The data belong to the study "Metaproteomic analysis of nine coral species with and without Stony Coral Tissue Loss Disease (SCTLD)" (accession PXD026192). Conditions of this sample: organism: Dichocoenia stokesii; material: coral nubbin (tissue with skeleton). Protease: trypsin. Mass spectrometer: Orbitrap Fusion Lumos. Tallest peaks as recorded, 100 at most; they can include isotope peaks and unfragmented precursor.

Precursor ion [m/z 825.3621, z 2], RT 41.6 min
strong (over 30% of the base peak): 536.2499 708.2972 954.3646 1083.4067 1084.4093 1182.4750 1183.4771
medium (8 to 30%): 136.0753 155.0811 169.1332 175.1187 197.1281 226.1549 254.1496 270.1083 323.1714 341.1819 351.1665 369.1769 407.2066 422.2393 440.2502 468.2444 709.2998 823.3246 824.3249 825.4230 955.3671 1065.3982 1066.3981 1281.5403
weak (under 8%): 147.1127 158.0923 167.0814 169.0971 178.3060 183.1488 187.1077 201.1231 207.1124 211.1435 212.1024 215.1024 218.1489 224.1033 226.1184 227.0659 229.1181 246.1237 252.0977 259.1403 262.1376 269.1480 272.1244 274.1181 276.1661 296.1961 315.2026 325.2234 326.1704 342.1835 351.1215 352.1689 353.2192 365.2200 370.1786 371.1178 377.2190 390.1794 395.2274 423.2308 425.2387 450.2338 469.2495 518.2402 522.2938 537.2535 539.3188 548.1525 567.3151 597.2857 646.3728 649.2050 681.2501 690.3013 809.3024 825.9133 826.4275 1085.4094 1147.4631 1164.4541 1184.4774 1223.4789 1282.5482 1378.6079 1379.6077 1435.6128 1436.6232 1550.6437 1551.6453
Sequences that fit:
1. VDGPVVEMDGDEMTR, 99%
Mods: none; Chemical formula: C66H108N18O27S2; Calculated mass: 1648.7073 Da; Mass error: +1.4 ppm; Intensity explained: 81%; Backbone bonds with an ion: 13 of 14; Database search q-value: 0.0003; Measured neutral mass: 1648.710 Da
Peak assignments: 1083.4067 y9+ | 1182.4750 y10+ | 708.2972 y6+ | 1084.4093 y9+ isotope | 954.3646 y8+ | 1183.4771 y10+ isotope | 536.2499 y4+ | 823.3246 y7+ | 169.1332 int PV-CO | 341.1819 a4+ | 955.3671 y8+ isotope | 254.1496 int GPV | 369.1769 b4+ | 155.0811 int GP | 175.1187 y1+ | 351.1665 b4-H2O+ | 468.2444 b5+ | 709.2998 y6+ isotope | 1065.3982 y9-H2O+ | 197.1281 int PV | 440.2502 a5+ | 270.1083 int DGP | 1281.5403 y11+ | 1066.3981 y9-H2O+ isotope | 407.2066 y3+ | 824.3249 y7+ isotope | 1282.5482 y11+ isotope | 272.1244 b3+ | 229.1181 int VE | 450.2338 b5-H2O+ | 537.2535 y4+ isotope | 215.1024 b2+ | 201.1231 int VE-CO | 353.2192 int GPVV | 296.1961 int PVV | 370.1786 b4+ isotope | 1085.4094 y9+ 2nd isotope | 1435.6128 y13+ | 1436.6232 y13+ isotope | 187.1077 a2+ | 259.1403 y2-NH3+ | 276.1661 y2+ | 1378.6079 y12+ | 1184.4774 y10+ 2nd isotope | 1550.6437 y14+ | 518.2402 y4-H2O+ | 1379.6077 y12+ isotope | 539.3188 a6+ | 1164.4541 y10-H2O+ | 425.2387 int PVVE | 1551.6453 y14+ isotope | 352.1689 b4-H2O+ isotope | 342.1835 a4+ isotope | 469.2495 b5+ isotope | 390.1794 y3-NH3+ | 567.3151 b6+ | 158.0923 y1-NH3+